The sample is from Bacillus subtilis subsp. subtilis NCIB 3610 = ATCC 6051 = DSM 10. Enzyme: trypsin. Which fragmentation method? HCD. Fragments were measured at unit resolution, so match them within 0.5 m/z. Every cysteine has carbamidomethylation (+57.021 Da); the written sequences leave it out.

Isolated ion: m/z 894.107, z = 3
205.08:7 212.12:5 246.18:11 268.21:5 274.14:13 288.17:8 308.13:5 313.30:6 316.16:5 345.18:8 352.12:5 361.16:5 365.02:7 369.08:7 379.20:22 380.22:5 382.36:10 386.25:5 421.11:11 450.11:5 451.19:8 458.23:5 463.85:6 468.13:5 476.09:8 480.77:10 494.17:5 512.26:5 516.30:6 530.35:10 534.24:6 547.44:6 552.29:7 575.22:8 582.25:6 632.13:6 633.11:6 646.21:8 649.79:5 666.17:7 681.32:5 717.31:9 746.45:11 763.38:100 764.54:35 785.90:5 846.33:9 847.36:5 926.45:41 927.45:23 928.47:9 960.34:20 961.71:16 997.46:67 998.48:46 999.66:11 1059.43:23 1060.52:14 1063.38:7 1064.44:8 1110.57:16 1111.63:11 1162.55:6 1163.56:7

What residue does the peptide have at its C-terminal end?
Arginine, written R.

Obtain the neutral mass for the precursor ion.
2679.299 Da, calculated as (m/z − 1.00728) × 3.

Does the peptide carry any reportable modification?
Yes, report oxidation on M13.

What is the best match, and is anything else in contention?
IQHPVAAENVFGM[+15.9949]CIAYPNTYIR
Certainty: confident

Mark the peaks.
{"763.38": "y6", "997.46": "y8", "998.48": "y8 M+1", "926.45": "y7", "764.54": "y6 M+1", "1059.43": "b10", "927.45": "y7 M+1", "379.20": "b3", "960.34": "b9", "1110.57": "y9", "1060.52": "b10 M+1", "1111.63": "y9 M+1", "480.77": "b9^2", "530.35": "b10^2", "382.36": "y6^2", "717.31": "b7", "846.33": "b8", "575.22": "b5", "288.17": "y2", "646.21": "b6", "476.09": "b4", "451.19": "y3", "666.17": "y5", "552.29": "y4", "463.85": "y7^2", "534.24": "y4-H2O", "847.36": "b8 M+1", "361.16": "b3-H2O", "380.22": "b3 M+1", "785.90": "b14^2", "458.23": "b4-H2O"}

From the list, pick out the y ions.
y2, y3, y4, y5, y6, y7, y8 and y9.

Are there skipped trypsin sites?
No.